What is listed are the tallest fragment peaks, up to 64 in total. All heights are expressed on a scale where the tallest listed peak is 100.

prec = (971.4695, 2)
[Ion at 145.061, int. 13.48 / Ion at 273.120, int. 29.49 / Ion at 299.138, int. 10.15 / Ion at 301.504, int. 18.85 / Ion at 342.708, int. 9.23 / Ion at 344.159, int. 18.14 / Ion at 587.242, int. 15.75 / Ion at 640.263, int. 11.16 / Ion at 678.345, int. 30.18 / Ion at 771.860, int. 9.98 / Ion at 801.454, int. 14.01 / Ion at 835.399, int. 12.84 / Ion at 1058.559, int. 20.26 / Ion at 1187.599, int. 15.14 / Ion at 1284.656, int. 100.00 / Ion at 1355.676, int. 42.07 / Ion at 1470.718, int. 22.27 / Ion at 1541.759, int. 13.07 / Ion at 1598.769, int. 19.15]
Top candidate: SGQAGADAPEGAERPAASTAK
Estimated probability: 99%
Modifications: none | Elemental formula: C78H128N26O32 | Monoisotopic mass: 1940.9188 Da | Explained intensity: 89% | Order not fixed by the main ion series: S1-G2, G11-E13, R14-K21
Fragment assignments: 145.061 -> b2, 273.120 -> b3, 344.159 -> b4, 587.242 -> b7, 640.263 -> b8-H2O, 678.345 -> y14++, 801.454 -> y8, 835.399 -> y18++, 1058.559 -> y11, 1187.599 -> y12, 1284.656 -> y13, 1355.676 -> y14, 1470.718 -> y15, 1541.759 -> y16, 1598.769 -> y17

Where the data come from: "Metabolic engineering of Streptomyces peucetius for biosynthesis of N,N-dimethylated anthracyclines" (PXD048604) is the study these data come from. Sample: Streptomyces peucetius subsp. caesius. Cleavage enzyme: trypsin. Measured on Q Exactive HF (HCD).